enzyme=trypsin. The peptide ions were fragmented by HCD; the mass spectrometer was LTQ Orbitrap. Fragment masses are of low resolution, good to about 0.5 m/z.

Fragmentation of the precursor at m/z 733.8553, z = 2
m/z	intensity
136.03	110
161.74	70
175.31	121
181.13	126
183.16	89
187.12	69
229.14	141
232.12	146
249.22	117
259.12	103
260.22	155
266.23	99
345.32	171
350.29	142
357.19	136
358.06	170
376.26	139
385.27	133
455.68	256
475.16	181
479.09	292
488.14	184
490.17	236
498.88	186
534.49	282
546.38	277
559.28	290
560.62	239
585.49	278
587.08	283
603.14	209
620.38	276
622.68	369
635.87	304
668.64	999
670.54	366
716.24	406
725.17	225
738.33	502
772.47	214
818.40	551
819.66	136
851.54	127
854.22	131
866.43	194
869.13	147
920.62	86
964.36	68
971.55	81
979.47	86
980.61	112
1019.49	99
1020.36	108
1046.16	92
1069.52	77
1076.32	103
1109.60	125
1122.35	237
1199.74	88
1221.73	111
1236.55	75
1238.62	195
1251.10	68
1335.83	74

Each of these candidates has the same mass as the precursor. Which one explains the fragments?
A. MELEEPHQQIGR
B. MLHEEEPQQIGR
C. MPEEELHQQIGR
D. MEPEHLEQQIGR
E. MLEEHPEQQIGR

C = MPEEELHQQIGR.

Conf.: 99%
Peak labels: 668.64 y11^2+ | 738.33 y6 | 1122.35 b9 | 725.17 parent-H2O^2+ | 1238.62 y10 | 866.43 b7 | 345.32 y3 | 358.06 b3 | 232.12 y2 | 229.14 b2 | 851.54 y7 | 1109.60 y9 | 175.31 y1 | 980.61 y8 | 1335.83 y11